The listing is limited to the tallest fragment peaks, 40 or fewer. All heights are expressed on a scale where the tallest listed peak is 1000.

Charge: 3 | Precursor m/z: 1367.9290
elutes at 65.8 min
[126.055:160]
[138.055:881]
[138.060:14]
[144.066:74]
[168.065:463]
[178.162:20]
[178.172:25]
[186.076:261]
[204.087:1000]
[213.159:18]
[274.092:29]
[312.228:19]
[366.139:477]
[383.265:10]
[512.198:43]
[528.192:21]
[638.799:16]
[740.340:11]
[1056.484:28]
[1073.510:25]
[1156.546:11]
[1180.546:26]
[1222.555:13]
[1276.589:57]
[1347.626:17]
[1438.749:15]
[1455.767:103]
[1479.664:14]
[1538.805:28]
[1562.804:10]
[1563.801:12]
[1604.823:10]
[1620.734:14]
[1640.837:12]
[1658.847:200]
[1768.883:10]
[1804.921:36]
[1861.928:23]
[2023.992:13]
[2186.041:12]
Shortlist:
1. VLVAPPSEEANTTK carrying about 2645 Da of N-glycan of unsettled composition, taking the precursor as the M+1 isotope peak | fairly confident
Marked peaks:
ion	m/z
y10	1073.510
b2	213.159
b3	312.228
b4	383.265
y10-NH3	1056.484
HexNAc fragment	138.055
HexNAc fragment	144.066
HexNAc-2H2O	168.065
HexNAc-H2O	186.076
HexNAc	204.087
HexHexNAc	366.139
HexHexNAcFuc	512.198
Hex2HexNAc	528.192
Y0	1455.767
Y1	1658.847
Y1+Fuc	1804.921
Y2	1861.928
Y3	2023.992
Y4	2186.041

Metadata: The sample: organism: Mus musculus; material: brain; treatment: untreated; extract: C18 desalting, MAX then HILIC glycopeptide enrichment. The digestion used trypsin. MS2 spectra: HCD, acquired on Orbitrap Fusion Lumos.